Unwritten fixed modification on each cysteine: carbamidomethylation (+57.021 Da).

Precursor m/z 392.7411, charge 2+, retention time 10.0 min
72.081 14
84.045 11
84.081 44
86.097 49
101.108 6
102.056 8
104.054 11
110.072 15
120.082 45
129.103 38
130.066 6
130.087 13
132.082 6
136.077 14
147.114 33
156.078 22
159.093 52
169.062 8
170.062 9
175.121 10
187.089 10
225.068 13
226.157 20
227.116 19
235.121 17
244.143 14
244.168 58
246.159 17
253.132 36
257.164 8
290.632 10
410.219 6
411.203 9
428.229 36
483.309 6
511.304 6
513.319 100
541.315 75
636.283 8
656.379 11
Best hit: SRPSLPK
Conf.: 95%
Modifications: none
Calculated mass: 783.4603 Da
Intensity explained: 58%
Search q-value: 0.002
Termini: one end was not made by the enzyme
Peak identities:
m/z 84.081: immonium K-NH3
m/z 86.097: immonium L/I
m/z 101.108: immonium K
m/z 129.103: y1-H2O
m/z 130.087: y1-NH3
m/z 147.114: y1
m/z 226.157: y2-H2O
m/z 227.116: b2-NH3
m/z 244.143: b2
m/z 244.168: y2
m/z 410.219: b4-H2O
m/z 411.203: b4-NH3
m/z 428.229: b4
m/z 513.319: a5
m/z 541.315: b5

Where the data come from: Sample: Saccharomyces cerevisiae. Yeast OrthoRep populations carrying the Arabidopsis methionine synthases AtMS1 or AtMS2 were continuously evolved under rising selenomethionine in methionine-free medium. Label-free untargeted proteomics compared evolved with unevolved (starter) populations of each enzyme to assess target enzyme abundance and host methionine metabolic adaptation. Sample details: method: nano C18 LC, Orbitrap Fusion DDA, label-free. The proteins had been digested by trypsin. The fragmentation method was HCD.